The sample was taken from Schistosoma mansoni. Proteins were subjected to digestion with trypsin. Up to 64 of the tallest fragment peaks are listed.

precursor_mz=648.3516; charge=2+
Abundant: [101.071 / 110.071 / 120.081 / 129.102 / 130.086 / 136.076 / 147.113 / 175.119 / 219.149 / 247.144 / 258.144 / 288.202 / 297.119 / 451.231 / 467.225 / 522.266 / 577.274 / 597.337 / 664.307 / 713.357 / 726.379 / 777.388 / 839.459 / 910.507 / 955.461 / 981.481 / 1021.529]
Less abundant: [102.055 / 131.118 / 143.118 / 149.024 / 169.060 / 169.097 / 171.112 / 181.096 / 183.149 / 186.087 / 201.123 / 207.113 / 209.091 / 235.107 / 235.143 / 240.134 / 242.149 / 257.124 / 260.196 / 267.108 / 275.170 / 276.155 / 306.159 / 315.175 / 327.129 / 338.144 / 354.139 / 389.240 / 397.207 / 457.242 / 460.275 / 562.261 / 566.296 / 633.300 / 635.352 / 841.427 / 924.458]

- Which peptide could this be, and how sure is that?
  1. SGLQAIEHAIEK - 99%

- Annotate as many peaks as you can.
  101.071: immonium Q; 102.055: immonium E; 110.071: immonium H; 129.102: y1-H2O; 130.086: y1-NH3; 147.113: y1; 240.134: b3-H2O; 258.144: b3; 276.155: y2; 338.144: internal EHA; 389.240: y3; 451.231: internal AIEH; 457.242: b5; 460.275: y4; 566.296: b11-H2O++; 597.337: y5; 726.379: y6; 839.459: y7; 910.507: y8; 1021.529: y9-NH3

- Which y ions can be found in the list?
  y1, y2, y3, y4, y5, y6, y7 and y8.